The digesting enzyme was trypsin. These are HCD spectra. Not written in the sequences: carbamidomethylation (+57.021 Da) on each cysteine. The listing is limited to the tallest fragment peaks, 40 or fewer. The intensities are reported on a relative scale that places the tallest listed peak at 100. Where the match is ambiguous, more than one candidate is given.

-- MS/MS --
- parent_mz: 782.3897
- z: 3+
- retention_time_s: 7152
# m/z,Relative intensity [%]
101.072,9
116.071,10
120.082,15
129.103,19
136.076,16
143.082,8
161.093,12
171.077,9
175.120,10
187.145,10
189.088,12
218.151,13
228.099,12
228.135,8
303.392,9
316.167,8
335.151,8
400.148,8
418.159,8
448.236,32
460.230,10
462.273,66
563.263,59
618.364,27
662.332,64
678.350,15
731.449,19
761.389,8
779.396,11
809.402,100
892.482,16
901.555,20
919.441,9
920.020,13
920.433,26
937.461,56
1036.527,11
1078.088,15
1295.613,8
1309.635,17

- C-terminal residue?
  Residue: arginine (R).

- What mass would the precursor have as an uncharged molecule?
  A neutral mass of 2344.147 Da follows from (m/z − 1.00728) × 3.

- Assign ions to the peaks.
  175.120 [y1 +R]; 335.151 [y2 +C]; 448.236 [y3 +L]; 563.263 [y4 +D]; 662.332 [y5 +V]; 809.402 [y6 +F]; 937.461 [y7 +Q]; 1036.527 [y8 +V]; 1295.613 [y11 +GSD]; 678.350 [b6]; 779.396 [b7 +T]; 892.482 [b8 +L]; 1309.635 [b13]; 920.433 [y7-NH3]; 460.230 [y7-H2O++]; 761.389 [b7-H2O]; 228.135 [VQ internal]; 101.072 [imm(Q)]; 120.082 [imm(F)]; 136.076 [imm(Y)]

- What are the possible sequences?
  TKDGYLTLGTGSDVQFVDLCR, very strong

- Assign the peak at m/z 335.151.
  At m/z 335.151 the ion is y2, which denotes the last 2 residues (CR), charge 1+.

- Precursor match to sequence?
  The theoretical m/z is 782.3862, which gives an error of +4.4 ppm.